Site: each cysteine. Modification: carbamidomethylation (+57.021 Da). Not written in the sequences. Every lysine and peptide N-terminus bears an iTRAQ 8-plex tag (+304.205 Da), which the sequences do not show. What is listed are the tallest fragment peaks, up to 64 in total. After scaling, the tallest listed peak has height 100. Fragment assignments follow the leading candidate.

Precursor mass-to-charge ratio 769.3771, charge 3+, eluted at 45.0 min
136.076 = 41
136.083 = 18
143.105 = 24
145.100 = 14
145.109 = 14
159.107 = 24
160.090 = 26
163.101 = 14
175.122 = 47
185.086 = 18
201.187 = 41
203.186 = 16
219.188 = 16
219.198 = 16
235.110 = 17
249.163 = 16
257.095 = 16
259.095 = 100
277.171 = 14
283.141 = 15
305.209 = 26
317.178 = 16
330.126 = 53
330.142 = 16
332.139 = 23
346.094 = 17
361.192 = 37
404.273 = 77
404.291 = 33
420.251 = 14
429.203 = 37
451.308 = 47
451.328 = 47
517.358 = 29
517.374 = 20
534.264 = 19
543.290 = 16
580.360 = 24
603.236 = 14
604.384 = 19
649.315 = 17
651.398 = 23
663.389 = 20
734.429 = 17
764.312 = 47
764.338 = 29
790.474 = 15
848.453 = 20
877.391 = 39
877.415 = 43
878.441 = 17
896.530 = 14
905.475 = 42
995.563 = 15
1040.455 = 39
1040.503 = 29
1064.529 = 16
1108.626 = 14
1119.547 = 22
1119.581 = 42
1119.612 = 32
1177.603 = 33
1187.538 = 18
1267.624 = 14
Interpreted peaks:
y1+ +R	175.122
y4+ +DMI	534.264
y6+ +DD	764.312
y7+ +I	877.415
y8+ +Y	1040.455
y9+ +F	1187.538
b1+ +V	404.273
b2+ +I	517.358
b3+ +S	604.384
b5+ +N(deam)A	790.474
b6+ +D	905.475
b8+ +VD	1119.581
DVD internal	330.126
imm Y	136.076
whole tag	305.209
Sequence: VISN(deam)ADVDFYIDDDMIR (fairly confident)
Molecular formula: C94[13C]7H156N23[15N]O35S; Bonds covered: 11 of 16; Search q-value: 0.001; From protein: Eukaryotic translation initiation factor 3 subunit L (Ahy_A10g048141, A0A444X6U8); Location: 474-490; Protein's organism: Arachis hypogaea

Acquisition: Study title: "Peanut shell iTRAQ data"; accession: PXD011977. The sample was prepared from Arachis hypogaea. Recorded for this sample: run type: fraction series; material: shell; extract: high-pH reversed-phase peptide fraction; itraq channels: mixed treatment conditions. Cleaved with trypsin. Data acquired on TripleTOF 5600.